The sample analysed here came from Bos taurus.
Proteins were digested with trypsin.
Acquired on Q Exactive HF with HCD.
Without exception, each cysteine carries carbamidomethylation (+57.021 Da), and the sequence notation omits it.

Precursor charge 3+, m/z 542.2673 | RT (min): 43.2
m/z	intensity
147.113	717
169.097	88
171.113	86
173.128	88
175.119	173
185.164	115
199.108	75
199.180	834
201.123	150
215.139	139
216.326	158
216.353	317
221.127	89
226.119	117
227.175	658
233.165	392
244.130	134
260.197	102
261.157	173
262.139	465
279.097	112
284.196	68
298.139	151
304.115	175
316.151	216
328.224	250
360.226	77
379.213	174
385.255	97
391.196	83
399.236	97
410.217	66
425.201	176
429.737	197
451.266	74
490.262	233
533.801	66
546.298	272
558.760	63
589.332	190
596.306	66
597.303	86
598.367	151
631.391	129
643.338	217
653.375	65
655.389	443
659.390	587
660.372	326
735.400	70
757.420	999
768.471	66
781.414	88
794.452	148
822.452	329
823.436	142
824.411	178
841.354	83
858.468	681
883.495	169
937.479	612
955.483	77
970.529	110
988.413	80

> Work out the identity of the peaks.
- y_1, 147.113
- a_2, 233.165
- y_2-NH3, 244.130
- b_2, 261.157
- y_3, 360.226
- y_5, 546.298
- y_10++, 558.760
- y_6, 643.338
- y_9, 988.413

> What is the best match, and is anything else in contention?
- FLTFKDDDPGEVNK, probability 99%
Looks chimeric with: LITPAVVSER, 2+, precursor 542.82. Ions: y_1 175.119, b_2 227.175, b_3 328.224, y_4 490.262, y_5 589.332, y_7 757.420, y_8 858.468